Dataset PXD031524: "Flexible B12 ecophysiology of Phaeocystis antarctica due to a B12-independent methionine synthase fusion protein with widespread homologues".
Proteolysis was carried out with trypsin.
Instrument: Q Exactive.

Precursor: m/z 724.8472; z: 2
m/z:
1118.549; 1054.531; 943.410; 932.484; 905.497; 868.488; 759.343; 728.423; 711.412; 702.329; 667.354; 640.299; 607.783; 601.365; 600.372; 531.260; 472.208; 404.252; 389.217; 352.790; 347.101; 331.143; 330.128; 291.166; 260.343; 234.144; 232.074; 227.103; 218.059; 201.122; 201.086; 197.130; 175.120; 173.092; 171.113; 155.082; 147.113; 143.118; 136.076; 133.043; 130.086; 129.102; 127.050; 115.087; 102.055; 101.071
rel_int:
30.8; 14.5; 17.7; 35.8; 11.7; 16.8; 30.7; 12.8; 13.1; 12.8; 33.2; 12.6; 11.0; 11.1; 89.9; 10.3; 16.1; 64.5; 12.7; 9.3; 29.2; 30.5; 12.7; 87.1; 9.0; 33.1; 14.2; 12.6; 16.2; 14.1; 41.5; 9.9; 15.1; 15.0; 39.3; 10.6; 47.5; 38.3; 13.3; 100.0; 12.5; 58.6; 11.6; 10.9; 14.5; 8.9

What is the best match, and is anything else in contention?
VAC(cam)GEGM(ox)QPVLGSK
How sure: 99%

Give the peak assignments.
imm(C(cam))	133.04
y_6+	600.37
y_3+	291.17
y_4+	404.25
y_1-H2O+	129.10
y_1+	147.11
b_2+	171.11
a_2+	143.12
y_9+	932.48
y_2+	234.14
y_11+	1118.55
b_3+	331.14
int(C(cam)GE)	347.10
y_9-CH4SO+	868.49
int(C(cam)G)	218.06
imm(E)	102.06
int(AC(cam))	232.07
y_7+	728.42
y_1-NH3+	130.09
int(PV)	197.13
imm(Q)	101.07

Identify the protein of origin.
glucan endo-1,3-beta-D-glucosidase (PANT1444_LOCUS4950, A0A6T7PLI0), residues 25 to 38.

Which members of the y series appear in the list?
y1, y2, y3, y4, y6, y7, y9 and y11.